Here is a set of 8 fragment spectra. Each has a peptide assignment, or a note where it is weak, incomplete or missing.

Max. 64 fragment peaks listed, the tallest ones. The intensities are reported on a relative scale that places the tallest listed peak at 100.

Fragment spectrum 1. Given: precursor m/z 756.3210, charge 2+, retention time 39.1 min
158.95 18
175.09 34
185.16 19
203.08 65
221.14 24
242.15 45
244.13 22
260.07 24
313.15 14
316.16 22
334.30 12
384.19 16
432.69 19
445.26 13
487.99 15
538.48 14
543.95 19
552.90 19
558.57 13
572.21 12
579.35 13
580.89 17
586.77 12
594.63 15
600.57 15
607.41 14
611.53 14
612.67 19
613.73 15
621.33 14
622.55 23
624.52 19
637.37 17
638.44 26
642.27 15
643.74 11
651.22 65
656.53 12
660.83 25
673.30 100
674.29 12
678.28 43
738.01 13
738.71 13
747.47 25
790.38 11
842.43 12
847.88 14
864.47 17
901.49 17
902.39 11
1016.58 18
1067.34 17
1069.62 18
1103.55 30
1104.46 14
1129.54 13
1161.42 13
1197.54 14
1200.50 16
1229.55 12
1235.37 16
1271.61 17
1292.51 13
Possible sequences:
1) MALEGKDDNEMGTT, probability 0.60
Interpreted peaks: 175.09 [a2] | 185.16 [b2-H2O] | 203.08 [b2] | 221.14 [y2] | 260.07 [y3-H2O] | 316.16 [b3] | 445.26 [b4] | 538.48 [y5] | 747.47 [precursor-H2O^2+] | 842.43 [b8-H2O] | 1067.34 [y10] | 1103.55 [b10] | 1104.46 [b10 iso1] | 1292.51 [y12-NH3]

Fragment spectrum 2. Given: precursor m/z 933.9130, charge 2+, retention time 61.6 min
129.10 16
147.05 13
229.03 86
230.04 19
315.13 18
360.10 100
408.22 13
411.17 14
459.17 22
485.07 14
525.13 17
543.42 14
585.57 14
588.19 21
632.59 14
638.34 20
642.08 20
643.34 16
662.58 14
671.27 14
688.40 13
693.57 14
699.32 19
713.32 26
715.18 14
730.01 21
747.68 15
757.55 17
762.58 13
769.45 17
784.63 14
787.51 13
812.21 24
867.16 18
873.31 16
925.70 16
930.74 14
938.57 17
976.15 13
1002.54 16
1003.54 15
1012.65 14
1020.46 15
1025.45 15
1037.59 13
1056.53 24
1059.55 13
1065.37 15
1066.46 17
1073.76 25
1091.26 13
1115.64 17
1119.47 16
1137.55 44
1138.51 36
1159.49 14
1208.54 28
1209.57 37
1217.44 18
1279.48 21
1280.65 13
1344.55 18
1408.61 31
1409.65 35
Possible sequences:
1) [+57.0215]-GNMVEAAAEASEELM[+15.9949]NK, probability 0.70
Interpreted peaks: 129.10 [y1-H2O] | 147.05 [y1] | 229.03 [b2] | 360.10 [b3] | 408.22 [y3] | 459.17 [b4] | 588.19 [b5] | 713.32 [b7-NH3] | 1066.46 [y9] | 1119.47 [y10-H2O] | 1137.55 [y10] | 1138.51 [y10 iso1] | 1208.54 [y11] | 1217.44 [b12] | 1279.48 [y12] | 1280.65 [y12 iso1] | 1408.61 [y13]

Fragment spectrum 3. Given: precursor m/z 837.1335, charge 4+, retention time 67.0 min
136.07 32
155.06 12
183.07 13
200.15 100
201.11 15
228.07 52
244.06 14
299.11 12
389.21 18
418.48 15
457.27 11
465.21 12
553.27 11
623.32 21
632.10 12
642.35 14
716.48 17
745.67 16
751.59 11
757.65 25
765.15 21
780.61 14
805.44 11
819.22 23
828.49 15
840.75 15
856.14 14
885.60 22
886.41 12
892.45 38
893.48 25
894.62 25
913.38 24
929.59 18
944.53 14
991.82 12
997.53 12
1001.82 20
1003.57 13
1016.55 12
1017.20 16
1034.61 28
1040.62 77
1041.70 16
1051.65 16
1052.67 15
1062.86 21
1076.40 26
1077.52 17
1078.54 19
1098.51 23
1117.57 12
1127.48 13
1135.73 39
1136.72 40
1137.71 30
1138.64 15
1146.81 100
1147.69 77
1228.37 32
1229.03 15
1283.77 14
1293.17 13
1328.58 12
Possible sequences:
1) NLADFMAQYPATNVEVAGHTDSVGPDAYNQK + a sodium ion in place of a proton (+21.982 Da) (site open), probability 0.90
Interpreted peaks: 136.07 [imm Y] | 200.15 [a2] | 228.07 [b2] | 299.11 [b3] | 389.21 [y3] | 623.32 [y5] | 716.48 [y13^2+] | 757.65 [y22^3+] | 780.61 [y15^2+] | 892.45 [y8] | 893.48 [y8 iso1] | 894.62 [y17^2+] | 913.38 [b8] | 929.59 [b17^2+] | 1040.62 [y29^3+] | 1051.65 [y20^2+] | 1076.40 [b9] | 1077.52 [b9 iso1] | 1078.54 [y10] | 1135.73 [y22^2+] | 1328.58 [b12-NH3]

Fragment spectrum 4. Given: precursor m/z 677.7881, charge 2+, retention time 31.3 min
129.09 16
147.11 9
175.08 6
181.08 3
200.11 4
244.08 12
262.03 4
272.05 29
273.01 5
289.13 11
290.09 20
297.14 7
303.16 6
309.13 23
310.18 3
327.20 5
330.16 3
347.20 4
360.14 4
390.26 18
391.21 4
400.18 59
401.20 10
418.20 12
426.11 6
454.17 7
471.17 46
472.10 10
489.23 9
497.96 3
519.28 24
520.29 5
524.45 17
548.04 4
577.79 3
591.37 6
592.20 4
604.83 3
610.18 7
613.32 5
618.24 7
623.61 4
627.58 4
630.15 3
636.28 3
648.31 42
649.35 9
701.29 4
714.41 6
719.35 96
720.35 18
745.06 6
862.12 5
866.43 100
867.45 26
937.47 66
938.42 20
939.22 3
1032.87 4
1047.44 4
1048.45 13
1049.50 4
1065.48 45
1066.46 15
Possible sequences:
1) Q[+0.9840]C[+57.0215]QAFAEESGAR, probability 0.99
Interpreted peaks: 175.08 [y1] | 262.03 [a2] | 272.05 [b2-H2O] | 290.09 [b2] | 303.16 [y3] | 390.26 [y4] | 391.21 [y4 iso1] | 400.18 [b3-H2O] | 418.20 [b3] | 471.17 [b4-H2O] | 489.23 [b4] | 519.28 [y5] | 520.29 [y5 iso1] | 524.45 [y10-H2O^2+] | 613.32 [y11^2+] | 618.24 [b5-H2O] | 636.28 [b5] | 648.31 [y6] | 649.35 [y6 iso1] | 701.29 [y7-H2O] | 719.35 [y7] | 720.35 [y7 iso1] | 866.43 [y8] | 867.45 [y8 iso1] | 937.47 [y9] | 938.42 [y9 iso1] | 1047.44 [y10-H2O] | 1048.45 [y10-NH3] | 1049.50 [y10-NH3 iso1] | 1065.48 [y10] | 1066.46 [y10 iso1]

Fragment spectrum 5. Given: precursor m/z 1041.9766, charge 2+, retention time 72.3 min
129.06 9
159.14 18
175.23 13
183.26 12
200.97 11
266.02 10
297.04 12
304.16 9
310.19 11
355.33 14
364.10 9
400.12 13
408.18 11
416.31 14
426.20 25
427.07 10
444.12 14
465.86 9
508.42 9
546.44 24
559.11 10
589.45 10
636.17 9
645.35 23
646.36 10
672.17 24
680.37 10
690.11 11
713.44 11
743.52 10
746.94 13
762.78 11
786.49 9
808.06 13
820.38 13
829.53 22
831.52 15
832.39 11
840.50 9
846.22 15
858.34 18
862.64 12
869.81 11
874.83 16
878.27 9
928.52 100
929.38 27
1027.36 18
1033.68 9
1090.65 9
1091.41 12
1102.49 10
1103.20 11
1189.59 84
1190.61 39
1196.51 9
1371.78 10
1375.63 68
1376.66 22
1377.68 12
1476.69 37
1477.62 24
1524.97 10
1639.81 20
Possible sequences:
1) EAN[+0.9840]GAYTWFNPADVELER, probability 0.90
Interpreted peaks: 159.14 [imm W] | 175.23 [y1] | 200.97 [b2] | 304.16 [y2] | 426.20 [b5-H2O] | 444.12 [b5] | 546.44 [y4] | 645.35 [y5] | 646.36 [y5 iso1] | 680.37 [a7] | 820.38 [y13^2+] | 831.52 [y7] | 928.52 [y8] | 929.38 [y8 iso1] | 1189.59 [y10] | 1190.61 [y10 iso1] | 1375.63 [y11] | 1376.66 [y11 iso1] | 1476.69 [y12] | 1477.62 [y12 iso1] | 1639.81 [y13]

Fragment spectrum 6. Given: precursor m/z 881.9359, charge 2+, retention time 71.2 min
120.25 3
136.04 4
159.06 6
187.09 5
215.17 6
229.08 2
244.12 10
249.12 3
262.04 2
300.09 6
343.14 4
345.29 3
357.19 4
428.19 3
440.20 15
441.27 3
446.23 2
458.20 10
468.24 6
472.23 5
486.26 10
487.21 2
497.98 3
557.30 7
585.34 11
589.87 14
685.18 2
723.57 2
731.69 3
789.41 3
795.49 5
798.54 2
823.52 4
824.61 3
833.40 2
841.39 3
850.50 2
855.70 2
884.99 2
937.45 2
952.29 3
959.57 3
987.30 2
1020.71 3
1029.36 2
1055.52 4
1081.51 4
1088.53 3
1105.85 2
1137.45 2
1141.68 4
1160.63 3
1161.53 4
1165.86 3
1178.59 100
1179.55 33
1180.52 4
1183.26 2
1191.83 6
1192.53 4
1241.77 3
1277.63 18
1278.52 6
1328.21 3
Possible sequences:
1) ELGWVPEETFE[+14.0157]SGLR, probability 0.40
2) ELGWVPEETFESGLR[+14.0157], probability 0.15
3) ELGWVPEE[+14.0157]TFESGLR, probability 0.05
Interpreted peaks, taking the likeliest candidate: 120.25 [imm F] | 159.06 [imm W] | 215.17 [a2] | 300.09 [b3] | 345.29 [y3] | 458.20 [a4] | 468.24 [b4-H2O] | 486.26 [b4] | 487.21 [b4 iso1] | 585.34 [b5] | 589.87 [y10^2+] | 823.52 [y7] | 1081.51 [y9] | 1161.53 [y10-NH3] | 1178.59 [y10] | 1179.55 [y10 iso1] | 1277.63 [y11] | 1278.52 [y11 iso1]

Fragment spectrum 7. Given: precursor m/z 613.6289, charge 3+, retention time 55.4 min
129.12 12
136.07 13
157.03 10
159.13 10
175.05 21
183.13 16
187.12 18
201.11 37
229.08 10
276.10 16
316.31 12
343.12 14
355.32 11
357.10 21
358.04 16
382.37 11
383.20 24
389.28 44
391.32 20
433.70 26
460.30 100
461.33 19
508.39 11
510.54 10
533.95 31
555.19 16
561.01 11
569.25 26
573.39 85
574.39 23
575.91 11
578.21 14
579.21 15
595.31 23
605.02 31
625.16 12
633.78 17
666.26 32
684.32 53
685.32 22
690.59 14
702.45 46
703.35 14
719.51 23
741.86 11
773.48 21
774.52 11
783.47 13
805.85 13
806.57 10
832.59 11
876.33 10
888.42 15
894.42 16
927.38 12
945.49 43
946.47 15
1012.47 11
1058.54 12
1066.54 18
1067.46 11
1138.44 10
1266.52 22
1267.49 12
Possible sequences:
1) EDC[+71.0371]HGAPLGDAEIALTR, probability 0.50
Interpreted peaks: 175.05 [y1] | 276.10 [y2] | 389.28 [y3] | 391.32 [b7^2+] | 460.30 [y4] | 461.33 [y4 iso1] | 533.95 [b10^2+] | 569.25 [b11^2+] | 573.39 [y5] | 574.39 [y5 iso1] | 578.21 [y11^2+] | 595.31 [b5-H2O] | 605.02 [y12-H2O^2+] | 633.78 [b12^2+] | 666.26 [b6-H2O] | 684.32 [b6] | 685.32 [b6 iso1] | 690.59 [b13^2+] | 702.45 [y6] | 703.35 [y6 iso1] | 773.48 [y7] | 774.52 [y7 iso1] | 888.42 [y8] | 894.42 [b8] | 945.49 [y9] | 946.47 [y9 iso1] | 1058.54 [y10] | 1066.54 [b10] | 1067.46 [b10 iso1] | 1266.52 [b12] | 1267.49 [b12 iso1]

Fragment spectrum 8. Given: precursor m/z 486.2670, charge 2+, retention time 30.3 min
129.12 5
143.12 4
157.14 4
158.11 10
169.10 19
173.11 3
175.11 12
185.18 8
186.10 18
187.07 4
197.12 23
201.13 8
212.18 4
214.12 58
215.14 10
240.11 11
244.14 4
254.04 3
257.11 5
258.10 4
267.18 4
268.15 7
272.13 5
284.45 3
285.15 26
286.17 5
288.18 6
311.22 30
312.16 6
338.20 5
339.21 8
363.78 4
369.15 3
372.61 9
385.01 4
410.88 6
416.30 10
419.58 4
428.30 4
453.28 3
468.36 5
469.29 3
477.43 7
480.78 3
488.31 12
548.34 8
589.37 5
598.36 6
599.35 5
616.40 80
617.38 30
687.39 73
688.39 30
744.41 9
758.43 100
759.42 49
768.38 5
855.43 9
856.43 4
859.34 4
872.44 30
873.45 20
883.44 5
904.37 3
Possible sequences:
1) VNAAQ[+0.9840]AQLR, probability 0.85
2) VNAAQAQ[+0.9840]LR, probability 0.10
Interpreted peaks, taking the likeliest candidate: 157.14 [y1-H2O] | 158.11 [y1-NH3] | 175.11 [y1] | 186.10 [a2] | 197.12 [b2-NH3] | 214.12 [b2] | 244.14 [y4^2+] | 257.11 [a3] | 267.18 [b3-H2O] | 268.15 [b3-NH3] | 285.15 [b3] | 288.18 [y2] | 338.20 [b4-H2O] | 339.21 [b4-NH3] | 416.30 [y3] | 598.36 [y5-H2O] | 616.40 [y5] | 617.38 [y5 iso1] | 687.39 [y6] | 688.39 [y6 iso1] | 758.43 [y7] | 759.42 [y7 iso1] | 855.43 [y8-NH3] | 856.43 [y8-NH3 iso1] | 872.44 [y8] | 873.45 [y8 iso1]

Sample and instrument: Proteins were subjected to digestion with trypsin. Fragmentation was carried out by HCD, with Orbitrap Fusion as the instrument. Fragments were measured at unit resolution, so match them within 0.5 m/z.